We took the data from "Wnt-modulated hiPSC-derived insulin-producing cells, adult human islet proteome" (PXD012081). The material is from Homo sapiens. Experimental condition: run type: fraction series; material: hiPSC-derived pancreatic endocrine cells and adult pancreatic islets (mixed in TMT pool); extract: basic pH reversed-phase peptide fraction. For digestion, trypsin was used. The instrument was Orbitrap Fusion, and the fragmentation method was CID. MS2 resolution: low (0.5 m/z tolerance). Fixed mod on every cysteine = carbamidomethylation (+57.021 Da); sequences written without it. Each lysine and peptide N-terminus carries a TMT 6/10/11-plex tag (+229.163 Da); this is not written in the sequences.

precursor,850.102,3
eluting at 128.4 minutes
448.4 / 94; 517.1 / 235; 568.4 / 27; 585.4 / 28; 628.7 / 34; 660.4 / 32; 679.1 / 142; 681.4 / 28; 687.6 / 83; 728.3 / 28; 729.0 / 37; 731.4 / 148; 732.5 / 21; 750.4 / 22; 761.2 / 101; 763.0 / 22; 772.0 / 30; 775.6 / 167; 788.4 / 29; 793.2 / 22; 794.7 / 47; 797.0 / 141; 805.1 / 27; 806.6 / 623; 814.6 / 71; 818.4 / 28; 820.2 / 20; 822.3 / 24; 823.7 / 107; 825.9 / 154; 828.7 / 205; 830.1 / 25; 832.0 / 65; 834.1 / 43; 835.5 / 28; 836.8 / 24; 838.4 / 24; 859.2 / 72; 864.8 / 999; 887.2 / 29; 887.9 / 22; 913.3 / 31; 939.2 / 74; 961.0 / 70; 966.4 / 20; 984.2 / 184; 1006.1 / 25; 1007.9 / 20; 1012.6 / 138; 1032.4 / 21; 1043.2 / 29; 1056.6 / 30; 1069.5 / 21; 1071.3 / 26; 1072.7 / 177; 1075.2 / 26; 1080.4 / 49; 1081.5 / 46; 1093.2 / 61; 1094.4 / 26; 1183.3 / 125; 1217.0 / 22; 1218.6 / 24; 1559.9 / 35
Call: VSLVM(+15.99)PPSTQAVSFQPETDNR (highly likely)
Modifications: oxidation on M5; Formula: C107[13C]4H179N28[15N]O37S; Theoretical neutral mass: 2547.2842 Da; Intensity explained: 17%; Backbone bonds with an ion: 8 of 20; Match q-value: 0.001; Precursor neutral mass: 2547.284 Da; Stretches of unproven order: V1-V4, P6-S8, T9-A11, V12-S13, P16-T18, D19-R21
What each peak is:
731.4  y_6
859.2  y_7
961.0  y_17^2+
775.6  b_5
1056.6  b_8
679.1  b_11^2+
772.0  b_13^2+
1072.7  b_18^2+
687.6  y_12-H2O^2+ or y_12-NH3^2+
732.5  y_6 13C